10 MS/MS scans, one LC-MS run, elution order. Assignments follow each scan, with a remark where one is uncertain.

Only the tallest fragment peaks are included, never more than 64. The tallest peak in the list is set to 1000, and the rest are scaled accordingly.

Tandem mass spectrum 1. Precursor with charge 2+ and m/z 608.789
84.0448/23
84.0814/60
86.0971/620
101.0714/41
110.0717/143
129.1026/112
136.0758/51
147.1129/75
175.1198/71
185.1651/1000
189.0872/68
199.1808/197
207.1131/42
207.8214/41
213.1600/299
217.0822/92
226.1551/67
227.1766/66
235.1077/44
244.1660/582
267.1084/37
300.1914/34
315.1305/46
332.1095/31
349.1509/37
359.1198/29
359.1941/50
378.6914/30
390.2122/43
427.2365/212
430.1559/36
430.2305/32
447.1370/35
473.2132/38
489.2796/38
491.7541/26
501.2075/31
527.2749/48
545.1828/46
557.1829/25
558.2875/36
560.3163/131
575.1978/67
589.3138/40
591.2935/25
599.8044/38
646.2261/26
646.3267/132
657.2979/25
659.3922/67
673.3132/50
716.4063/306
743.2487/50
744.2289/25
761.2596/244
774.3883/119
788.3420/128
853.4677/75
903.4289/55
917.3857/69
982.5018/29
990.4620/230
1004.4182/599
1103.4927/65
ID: unknown
Observed mass: 1215.563 Da

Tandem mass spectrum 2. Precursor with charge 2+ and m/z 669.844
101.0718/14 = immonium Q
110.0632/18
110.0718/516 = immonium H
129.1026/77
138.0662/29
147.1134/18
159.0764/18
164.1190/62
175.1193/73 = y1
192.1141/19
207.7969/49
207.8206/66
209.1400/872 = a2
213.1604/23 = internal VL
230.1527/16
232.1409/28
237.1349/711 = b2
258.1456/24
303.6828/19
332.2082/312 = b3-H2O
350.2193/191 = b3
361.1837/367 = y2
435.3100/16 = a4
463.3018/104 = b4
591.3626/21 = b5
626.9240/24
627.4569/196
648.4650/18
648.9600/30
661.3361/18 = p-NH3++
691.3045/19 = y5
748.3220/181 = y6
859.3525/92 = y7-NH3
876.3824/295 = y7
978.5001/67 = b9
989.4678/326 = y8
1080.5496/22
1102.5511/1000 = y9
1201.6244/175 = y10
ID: HVLIQGNTDE[+57.0215]R 75%; else none of these 25%
Observed mass: 1337.673 Da

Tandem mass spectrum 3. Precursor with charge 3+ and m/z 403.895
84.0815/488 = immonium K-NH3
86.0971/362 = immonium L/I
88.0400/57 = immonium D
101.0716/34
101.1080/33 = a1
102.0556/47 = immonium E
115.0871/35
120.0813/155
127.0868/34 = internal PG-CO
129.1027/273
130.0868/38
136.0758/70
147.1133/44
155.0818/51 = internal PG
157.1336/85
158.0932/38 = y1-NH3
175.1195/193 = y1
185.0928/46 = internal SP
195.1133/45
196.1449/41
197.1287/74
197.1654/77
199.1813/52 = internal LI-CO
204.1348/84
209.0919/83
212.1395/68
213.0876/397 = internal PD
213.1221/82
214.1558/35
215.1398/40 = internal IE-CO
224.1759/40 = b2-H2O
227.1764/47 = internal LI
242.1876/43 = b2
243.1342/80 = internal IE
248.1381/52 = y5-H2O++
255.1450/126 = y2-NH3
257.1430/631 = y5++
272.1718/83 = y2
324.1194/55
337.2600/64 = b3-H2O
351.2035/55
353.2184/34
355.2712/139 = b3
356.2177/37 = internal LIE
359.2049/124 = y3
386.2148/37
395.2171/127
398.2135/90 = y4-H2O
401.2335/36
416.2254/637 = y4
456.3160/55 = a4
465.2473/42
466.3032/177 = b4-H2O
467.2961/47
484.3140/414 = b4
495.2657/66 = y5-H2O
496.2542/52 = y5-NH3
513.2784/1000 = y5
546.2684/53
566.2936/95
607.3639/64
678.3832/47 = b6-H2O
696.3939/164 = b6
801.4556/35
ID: KLIEPDPGSPR picked at isotope +1 99%
Molecular formula: C53H89N15O17
Observed mass: 1208.663 Da (M+1 peak)
Order not fixed by the main ion series: K1-L2, P5-D6

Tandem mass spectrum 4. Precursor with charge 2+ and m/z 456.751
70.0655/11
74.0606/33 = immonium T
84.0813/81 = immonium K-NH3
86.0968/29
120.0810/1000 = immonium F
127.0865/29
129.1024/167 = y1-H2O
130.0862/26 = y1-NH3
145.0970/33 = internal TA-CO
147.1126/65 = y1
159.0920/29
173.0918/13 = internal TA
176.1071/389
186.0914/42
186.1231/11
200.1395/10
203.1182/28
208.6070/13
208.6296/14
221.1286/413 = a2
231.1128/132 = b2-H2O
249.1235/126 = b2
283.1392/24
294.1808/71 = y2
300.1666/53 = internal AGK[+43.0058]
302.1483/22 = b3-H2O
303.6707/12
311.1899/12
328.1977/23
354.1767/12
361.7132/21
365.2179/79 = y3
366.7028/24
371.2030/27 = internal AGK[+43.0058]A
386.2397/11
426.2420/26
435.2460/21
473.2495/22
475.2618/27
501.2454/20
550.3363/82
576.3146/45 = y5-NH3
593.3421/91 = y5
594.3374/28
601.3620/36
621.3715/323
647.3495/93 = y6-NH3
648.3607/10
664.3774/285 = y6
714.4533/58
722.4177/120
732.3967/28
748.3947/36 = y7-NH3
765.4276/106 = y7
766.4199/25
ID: FTAGK[+43.0058]AFK 90%
Molecular formula: C43H65N11O11
Observed mass: 911.487 Da
Order not fixed by the main ion series: G4-K5

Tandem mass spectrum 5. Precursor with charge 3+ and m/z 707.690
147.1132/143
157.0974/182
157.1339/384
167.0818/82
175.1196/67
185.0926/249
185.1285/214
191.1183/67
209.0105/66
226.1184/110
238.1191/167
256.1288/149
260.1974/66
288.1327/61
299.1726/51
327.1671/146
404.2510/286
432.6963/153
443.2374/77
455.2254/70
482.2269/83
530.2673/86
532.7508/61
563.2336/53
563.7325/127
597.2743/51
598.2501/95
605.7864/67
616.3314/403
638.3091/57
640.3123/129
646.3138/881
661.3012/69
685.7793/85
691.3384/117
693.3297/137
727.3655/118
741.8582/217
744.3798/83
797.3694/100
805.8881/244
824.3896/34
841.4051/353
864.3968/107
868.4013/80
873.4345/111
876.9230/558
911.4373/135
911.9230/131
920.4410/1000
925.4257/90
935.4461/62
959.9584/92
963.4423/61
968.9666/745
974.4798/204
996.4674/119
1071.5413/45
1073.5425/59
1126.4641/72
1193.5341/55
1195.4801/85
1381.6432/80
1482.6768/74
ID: not identified
Observed mass: 2120.048 Da

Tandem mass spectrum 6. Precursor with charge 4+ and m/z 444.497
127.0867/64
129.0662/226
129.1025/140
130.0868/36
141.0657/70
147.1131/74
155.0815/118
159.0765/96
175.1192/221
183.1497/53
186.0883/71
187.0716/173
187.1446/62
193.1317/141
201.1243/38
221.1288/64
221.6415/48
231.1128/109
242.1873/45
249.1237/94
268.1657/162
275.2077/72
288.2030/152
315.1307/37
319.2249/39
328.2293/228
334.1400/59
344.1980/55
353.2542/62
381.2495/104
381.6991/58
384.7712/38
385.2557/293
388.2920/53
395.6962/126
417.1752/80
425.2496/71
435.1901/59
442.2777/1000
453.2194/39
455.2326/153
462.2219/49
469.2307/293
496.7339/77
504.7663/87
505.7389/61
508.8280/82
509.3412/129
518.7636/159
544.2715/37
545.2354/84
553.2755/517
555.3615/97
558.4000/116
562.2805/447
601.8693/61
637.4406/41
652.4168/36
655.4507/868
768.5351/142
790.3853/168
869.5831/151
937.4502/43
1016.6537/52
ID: none found
Observed mass: 1773.959 Da

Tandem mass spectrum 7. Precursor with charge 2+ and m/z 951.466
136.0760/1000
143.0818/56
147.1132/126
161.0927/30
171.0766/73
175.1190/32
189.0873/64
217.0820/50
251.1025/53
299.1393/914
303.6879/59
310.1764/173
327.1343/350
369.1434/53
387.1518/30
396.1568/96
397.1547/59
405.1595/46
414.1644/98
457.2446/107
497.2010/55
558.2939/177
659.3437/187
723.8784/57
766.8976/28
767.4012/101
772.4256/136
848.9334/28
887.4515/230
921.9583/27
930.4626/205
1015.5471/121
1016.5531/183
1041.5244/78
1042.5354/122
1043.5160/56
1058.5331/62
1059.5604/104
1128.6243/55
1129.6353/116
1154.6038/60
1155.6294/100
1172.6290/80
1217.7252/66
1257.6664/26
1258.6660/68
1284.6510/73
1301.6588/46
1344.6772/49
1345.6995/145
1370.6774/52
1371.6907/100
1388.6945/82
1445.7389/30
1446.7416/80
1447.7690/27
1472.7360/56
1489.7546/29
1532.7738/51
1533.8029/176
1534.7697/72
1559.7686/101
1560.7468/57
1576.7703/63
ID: unidentified
Observed mass: 1900.917 Da

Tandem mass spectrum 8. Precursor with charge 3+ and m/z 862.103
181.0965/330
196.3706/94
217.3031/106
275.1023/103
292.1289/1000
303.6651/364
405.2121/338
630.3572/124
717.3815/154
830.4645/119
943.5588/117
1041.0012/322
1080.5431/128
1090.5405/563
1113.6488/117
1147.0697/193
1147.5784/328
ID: none found
Observed mass: 2583.287 Da

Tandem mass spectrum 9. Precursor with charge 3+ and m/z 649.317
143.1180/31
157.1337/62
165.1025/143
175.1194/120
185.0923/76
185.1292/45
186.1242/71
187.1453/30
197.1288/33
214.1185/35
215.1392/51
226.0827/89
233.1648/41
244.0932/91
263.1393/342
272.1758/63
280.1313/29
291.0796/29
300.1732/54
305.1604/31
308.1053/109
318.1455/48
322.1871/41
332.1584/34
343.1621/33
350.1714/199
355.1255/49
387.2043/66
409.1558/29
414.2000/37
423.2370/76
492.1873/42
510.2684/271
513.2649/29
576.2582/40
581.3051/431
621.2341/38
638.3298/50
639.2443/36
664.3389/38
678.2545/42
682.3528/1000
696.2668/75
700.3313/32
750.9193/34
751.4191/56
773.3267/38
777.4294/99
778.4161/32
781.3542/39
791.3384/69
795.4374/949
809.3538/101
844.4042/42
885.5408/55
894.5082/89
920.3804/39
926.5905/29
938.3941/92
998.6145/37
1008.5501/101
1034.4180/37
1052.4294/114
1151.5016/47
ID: none found
Observed mass: 1944.929 Da

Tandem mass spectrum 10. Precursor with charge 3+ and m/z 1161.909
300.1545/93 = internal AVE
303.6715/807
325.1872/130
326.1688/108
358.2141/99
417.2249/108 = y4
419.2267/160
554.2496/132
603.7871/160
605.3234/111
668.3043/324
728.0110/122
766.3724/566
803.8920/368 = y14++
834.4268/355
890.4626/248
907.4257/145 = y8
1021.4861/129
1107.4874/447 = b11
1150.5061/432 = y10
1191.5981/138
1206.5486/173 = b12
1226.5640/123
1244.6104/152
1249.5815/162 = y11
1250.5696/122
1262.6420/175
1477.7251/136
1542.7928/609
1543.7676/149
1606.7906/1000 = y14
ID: VTGFTNSEEAAVELTEVVPFLVQDM[+15.9949]LETNGAR picked at isotope +1 60%; else none of these 40%
Observed mass: 3482.705 Da (M+1 peak)

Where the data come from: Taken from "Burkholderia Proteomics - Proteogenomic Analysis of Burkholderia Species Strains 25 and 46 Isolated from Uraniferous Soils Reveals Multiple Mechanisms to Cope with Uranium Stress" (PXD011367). The sample analysed here came from Burkholderia sp. H5.7(2011). Two Burkholderia strains isolated from uranium-contaminated soil were grown in microcosms with or without uranyl nitrate to study how they cope with uranium stress. Cell proteomes from treated and untreated cultures at day 1, the time of maximum uranium depletion, were compared by label-free shotgun proteomics alongside genome sequencing. The proteins had been digested by trypsin. Which instrument? Q Exactive.